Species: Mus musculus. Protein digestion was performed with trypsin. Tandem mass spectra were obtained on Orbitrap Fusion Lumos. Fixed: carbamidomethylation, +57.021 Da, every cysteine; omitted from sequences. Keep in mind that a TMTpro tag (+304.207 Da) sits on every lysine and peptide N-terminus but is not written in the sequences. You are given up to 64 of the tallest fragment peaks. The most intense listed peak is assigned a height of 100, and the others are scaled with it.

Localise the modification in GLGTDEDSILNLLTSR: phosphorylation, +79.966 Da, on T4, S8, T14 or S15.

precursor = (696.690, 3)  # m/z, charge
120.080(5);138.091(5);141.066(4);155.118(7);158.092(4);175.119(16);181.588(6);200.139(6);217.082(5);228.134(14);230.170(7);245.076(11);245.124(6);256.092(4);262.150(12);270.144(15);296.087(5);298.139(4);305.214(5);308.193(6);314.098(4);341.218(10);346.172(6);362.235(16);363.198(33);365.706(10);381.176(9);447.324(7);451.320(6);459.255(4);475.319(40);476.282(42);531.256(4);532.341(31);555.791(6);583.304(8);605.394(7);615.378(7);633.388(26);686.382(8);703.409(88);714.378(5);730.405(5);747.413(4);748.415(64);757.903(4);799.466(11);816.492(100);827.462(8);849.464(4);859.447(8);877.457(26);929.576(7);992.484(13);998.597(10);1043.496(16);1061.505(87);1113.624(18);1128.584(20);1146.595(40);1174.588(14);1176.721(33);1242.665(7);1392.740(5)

For b4 at 633.388, b5 at 748.415 and b6 at 877.457, S8 gives a match and placement on T4 gives none. S8 fits y4 at 476.282, y6 at 703.409 and y7 at 816.492; the alternative, T14, fails to. Ion(s) y4 at 476.282, y6 at 703.409 and y7 at 816.492: match for S8, no match for S15. Site assignment: S8 (GLGTDEDS(ph)ILNLLTSR).

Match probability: 0.99
Peak assignments:
m/z 158.09: y1-NH3
m/z 175.12: y1
m/z 200.14: int. LN-CO
m/z 217.08: int. TD
m/z 228.13: int. LN
m/z 245.08: int. DE
m/z 245.12: y2-NH3
m/z 262.15: y2
m/z 305.21: intact tag
m/z 341.22: int. ILN
m/z 346.17: y3-NH3
m/z 362.24: b1
m/z 363.20: y3
m/z 447.32: a2
m/z 459.26: y4-NH3
m/z 475.32: b2
m/z 476.28: y4
m/z 532.34: b3
m/z 605.39: a4
m/z 615.38: b4-H2O
m/z 633.39: b4
m/z 686.38: y6-NH3
m/z 703.41: y6
m/z 730.41: b5-H2O
m/z 748.42: b5
m/z 799.47: y7-NH3
m/z 816.49: y7
m/z 849.46: a6
m/z 859.45: b6-H2O
m/z 877.46: b6
m/z 929.58: y8
m/z 992.48: b7
m/z 998.60: y9-H3PO4
m/z 1061.51: b8-H3PO4
m/z 1113.62: y10-H3PO4
m/z 1174.59: b9-H3PO4
m/z 1242.67: y11-H3PO4